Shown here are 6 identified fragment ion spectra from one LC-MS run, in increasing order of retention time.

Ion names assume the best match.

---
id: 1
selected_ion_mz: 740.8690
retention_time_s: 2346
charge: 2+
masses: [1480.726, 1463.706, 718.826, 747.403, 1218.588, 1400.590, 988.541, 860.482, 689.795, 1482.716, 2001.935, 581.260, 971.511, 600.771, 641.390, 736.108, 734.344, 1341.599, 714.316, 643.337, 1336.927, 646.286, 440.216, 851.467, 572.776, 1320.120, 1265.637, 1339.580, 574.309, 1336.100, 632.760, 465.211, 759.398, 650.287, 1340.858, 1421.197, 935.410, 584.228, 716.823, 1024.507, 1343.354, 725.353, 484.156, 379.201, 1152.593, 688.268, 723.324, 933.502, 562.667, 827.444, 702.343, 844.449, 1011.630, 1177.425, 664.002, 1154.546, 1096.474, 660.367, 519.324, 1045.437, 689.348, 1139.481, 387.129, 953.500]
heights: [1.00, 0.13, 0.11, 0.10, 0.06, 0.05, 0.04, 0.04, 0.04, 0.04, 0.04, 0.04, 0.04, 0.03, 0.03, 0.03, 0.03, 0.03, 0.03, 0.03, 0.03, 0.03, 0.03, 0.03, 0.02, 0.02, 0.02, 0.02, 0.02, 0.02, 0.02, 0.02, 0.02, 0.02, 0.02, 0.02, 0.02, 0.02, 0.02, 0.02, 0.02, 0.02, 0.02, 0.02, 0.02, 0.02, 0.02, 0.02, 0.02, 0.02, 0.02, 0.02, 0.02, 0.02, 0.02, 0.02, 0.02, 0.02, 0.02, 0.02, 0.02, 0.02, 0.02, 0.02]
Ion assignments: y5 = 660.37; y6 = 747.40; y7 = 860.48; y8 = 988.54; y10 = 1265.64; b6 = 734.34; y5-NH3 = 643.34; y8-NH3 = 971.51
Best candidate: TNNYQLSDELRK
Certainty: fairly confident
Protein: GRIP1-associated protein 1 (GRIPAP1, Q4V328) | Observed mass: 1479.723 Da

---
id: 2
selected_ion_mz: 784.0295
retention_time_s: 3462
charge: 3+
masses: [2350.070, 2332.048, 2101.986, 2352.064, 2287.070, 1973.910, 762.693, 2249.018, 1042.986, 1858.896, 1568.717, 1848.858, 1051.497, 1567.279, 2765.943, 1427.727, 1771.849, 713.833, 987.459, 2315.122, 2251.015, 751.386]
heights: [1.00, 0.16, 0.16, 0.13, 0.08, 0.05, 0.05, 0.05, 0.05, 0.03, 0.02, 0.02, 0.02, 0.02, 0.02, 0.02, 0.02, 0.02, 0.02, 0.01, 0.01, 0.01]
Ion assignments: y14 = 1771.85; y15 = 1858.90; y16 = 1973.91; y16(2+) = 987.46; y17 = 2101.99; y17(2+) = 1051.50; y18 = 2249.02; b12(2+) = 713.83; y17-NH3(2+) = 1042.99; prec-CH4SO(3+) = 762.69; prec = 2350.07
Best candidate: TM[+15.9949]QDSVEDFKTKYEEEINK
Certainty: fairly confident
Protein: Keratin, type II cytoskeletal 4 (KRT4, P19013) | Observed mass: 2349.067 Da

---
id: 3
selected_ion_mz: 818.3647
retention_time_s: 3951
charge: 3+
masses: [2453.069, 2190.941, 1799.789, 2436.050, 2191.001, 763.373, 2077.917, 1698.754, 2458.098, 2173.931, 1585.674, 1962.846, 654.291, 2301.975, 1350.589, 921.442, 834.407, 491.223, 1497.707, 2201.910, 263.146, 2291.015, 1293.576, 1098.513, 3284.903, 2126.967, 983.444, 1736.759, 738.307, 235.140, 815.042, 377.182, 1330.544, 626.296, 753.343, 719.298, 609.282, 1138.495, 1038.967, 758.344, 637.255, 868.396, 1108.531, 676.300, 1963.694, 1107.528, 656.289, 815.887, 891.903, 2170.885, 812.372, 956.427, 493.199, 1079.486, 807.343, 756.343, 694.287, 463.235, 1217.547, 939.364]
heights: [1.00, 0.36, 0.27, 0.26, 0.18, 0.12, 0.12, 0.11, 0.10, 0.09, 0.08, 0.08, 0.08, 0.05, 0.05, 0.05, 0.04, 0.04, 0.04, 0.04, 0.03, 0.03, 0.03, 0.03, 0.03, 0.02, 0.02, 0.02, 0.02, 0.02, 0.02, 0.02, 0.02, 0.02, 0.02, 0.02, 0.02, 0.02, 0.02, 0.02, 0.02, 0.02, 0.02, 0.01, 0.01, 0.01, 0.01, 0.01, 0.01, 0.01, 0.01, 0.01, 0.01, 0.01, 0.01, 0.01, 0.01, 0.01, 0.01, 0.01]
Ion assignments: y6 = 763.37; y7 = 834.41; y8 = 921.44; y9 = 1107.53; y11 = 1293.58; y12 = 1350.59; y13 = 1497.71; y15 = 1698.75; y16 = 1799.79; y17 = 1962.85; y18(2+) = 1038.97; y19 = 2190.94; b3 = 377.18; b4 = 491.22; b5 = 654.29; b8 = 956.43; y16-NH3(2+) = 891.90; y19-NH3 = 2173.93; b5-NH3 = 637.26; b6-NH3 = 738.31; a2 = 235.14; prec-H2O(3+) = 812.37; prec = 2453.07; int NNYT = 493.20; y9 isotope = 1108.53
Best candidate: YVNNYTNSFGGEWSAPDTM[+15.9949]KR
Certainty: confident
Protein: Tripartite motif-containing protein 29 (TRIM29, Q14134) | Observed mass: 2452.072 Da

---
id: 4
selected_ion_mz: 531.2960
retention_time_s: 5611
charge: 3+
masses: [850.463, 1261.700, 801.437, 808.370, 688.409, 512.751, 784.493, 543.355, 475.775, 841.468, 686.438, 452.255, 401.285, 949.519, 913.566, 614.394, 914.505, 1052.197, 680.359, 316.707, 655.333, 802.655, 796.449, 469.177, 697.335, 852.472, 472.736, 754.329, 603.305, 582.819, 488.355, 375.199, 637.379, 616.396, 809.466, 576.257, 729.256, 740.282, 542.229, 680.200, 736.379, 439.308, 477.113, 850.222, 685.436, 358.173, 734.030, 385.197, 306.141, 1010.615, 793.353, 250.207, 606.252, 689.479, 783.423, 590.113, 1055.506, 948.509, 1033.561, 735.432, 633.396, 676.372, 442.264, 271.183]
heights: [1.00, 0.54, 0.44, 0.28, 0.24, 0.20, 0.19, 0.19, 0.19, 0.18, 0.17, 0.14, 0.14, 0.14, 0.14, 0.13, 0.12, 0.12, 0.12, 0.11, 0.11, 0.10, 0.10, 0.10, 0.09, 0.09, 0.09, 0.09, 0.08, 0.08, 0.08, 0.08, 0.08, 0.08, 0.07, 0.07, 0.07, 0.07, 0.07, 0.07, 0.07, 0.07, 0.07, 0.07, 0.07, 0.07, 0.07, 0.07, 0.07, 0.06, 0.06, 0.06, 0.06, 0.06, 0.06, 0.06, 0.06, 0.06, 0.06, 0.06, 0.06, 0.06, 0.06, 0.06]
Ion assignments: y3 = 401.29; y5 = 543.36; y6 = 614.39; y7 = 685.44; y8 = 784.49; b8 = 808.37
Best candidate: LEQPDPGAVAAAAILR
Certainty: fairly confident
Protein: Triokinase/FMN cyclase (TKFC, Q3LXA3) | Observed mass: 1590.866 Da

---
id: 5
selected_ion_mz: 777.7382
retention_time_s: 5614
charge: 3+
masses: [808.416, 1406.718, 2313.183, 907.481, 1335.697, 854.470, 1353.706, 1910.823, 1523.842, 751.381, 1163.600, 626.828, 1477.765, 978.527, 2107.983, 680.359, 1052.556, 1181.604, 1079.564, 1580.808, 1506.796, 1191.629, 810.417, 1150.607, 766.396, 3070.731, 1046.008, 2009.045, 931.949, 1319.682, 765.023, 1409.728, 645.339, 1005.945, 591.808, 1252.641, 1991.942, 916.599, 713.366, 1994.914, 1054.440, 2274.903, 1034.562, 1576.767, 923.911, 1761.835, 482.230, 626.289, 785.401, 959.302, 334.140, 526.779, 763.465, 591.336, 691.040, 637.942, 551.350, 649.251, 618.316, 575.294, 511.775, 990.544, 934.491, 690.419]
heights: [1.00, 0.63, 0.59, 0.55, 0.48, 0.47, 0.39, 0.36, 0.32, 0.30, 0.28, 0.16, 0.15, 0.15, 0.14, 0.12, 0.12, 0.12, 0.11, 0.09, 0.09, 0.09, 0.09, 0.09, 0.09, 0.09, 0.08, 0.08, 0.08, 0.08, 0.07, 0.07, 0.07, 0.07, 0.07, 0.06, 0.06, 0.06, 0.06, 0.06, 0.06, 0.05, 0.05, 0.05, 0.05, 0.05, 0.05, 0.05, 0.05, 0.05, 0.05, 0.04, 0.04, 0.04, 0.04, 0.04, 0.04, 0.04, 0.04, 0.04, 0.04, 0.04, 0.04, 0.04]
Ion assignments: y6 = 680.36; y8 = 808.42; y9 = 907.48; y10 = 978.53; y11 = 1079.56; y12 = 1150.61; y15 = 1477.77; b8 = 854.47; b10 = 1052.56; b11 = 1181.60; b12 = 1252.64; b12(2+) = 626.83; b13 = 1353.71; b16 = 1580.81; b9-NH3 = 934.49; b10-H2O = 1034.56; b11-H2O = 1163.60; b12-NH3(2+) = 618.32; b13-H2O = 1335.70; b14-H2O = 1406.72; b15-NH3 = 1506.80
Best candidate: RLAPITSDPTEATAVGAVEASFK
Certainty: fairly confident
Protein: Pyruvate kinase PKM (PKM, P14618) | Observed mass: 2330.193 Da

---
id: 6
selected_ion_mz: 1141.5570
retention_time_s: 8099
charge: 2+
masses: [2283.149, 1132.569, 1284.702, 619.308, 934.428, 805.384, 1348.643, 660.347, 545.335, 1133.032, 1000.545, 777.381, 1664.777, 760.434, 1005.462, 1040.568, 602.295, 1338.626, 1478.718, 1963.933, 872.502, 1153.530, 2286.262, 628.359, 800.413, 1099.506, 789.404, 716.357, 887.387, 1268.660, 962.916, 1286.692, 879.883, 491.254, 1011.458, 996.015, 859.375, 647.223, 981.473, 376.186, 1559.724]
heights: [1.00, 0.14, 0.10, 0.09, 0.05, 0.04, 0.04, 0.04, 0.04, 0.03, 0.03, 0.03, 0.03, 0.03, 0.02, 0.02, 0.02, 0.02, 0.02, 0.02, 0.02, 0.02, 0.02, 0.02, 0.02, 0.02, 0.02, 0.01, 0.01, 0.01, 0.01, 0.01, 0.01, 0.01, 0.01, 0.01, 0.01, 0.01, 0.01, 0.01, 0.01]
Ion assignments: y5 = 545.34; y6 = 660.35; y8 = 872.50; y12 = 1348.64; b6 = 619.31; b7 = 805.38; b8 = 934.43; b9 = 1005.46; prec-NH3(2+) = 1133.03
Best candidate: ATFLDAWEAM[+15.9949]EELVDEGLVK
Certainty: fairly confident
Protein: Aldo-keto reductase family 1 member B10 (AKR1B10, O60218) | Observed mass: 2281.099 Da

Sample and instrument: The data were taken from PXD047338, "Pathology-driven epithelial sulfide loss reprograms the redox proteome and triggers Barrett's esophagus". Organism of origin: Homo sapiens. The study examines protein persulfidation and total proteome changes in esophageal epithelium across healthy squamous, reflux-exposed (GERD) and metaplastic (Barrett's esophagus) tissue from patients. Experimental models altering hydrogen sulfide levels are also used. Experimental condition: material: esophageal biopsy. The digest was prepared with trypsin. Instrument for these spectra: timsTOF Pro 2.